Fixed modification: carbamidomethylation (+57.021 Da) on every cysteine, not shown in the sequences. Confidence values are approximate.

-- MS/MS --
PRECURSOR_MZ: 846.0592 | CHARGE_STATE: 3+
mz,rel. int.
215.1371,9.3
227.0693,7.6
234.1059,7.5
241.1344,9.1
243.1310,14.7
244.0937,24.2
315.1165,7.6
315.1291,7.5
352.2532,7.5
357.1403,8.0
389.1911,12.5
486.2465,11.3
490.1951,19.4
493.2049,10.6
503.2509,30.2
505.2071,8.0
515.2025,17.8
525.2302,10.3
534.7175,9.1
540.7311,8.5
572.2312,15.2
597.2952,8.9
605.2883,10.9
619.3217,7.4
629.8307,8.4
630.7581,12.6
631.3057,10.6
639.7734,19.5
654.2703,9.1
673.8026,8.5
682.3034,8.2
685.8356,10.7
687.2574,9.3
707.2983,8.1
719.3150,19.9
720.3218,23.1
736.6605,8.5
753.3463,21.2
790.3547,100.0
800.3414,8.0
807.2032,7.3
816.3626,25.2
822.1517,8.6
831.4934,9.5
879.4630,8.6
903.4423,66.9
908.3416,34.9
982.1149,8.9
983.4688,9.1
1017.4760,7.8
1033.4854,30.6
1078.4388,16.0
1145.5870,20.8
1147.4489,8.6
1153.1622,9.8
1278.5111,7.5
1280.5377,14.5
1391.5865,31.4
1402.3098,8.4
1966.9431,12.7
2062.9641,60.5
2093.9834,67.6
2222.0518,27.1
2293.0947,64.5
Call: none found
Precursor neutral mass: 2535.156 Da

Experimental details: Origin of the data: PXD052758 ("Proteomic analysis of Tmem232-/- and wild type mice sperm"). In terms of species, the sample is from Mus musculus. Conditions of this sample: material: sperm from caudal epididymis; time: 8 weeks old; multiplexed genotypes: Tmem232 knockout and wild type. Proteolytic enzyme: trypsin. Mass spectrometer used: timsTOF Pro. The peak lists were processed by MaxQuant, which moves fragments of known charge to their 1+ m/z.